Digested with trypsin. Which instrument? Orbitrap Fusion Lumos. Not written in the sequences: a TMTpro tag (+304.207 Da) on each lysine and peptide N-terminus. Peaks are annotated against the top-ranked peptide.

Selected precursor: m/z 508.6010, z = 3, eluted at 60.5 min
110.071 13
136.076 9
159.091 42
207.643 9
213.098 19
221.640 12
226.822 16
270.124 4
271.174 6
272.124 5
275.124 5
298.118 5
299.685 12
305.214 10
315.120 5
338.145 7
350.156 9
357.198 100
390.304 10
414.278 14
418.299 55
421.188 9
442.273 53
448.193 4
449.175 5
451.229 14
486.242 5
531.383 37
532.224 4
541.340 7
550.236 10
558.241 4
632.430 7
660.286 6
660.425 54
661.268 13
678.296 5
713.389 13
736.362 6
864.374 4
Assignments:
  213.098 y2
  350.156 y3
  550.236 y5
  678.296 y6
  864.374 y7
  418.299 b1
  531.383 b2
  660.425 b3
  532.224 y5-H2O
  660.286 y6-H2O
  661.268 y6-NH3
  390.304 a1
  632.430 a3
  275.124 internal HH
  338.145 internal EAH
  110.071 H immonium
  159.091 W immonium
  305.214 cleaved tag
Sequence: LLEWQEAHHG (99%)
Calculated monoisotopic mass: 1522.7853 Da | Intensity explained: 49% | Backbone bonds with an ion: 7 of 9 | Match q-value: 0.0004 | Neutral mass: 1522.781 Da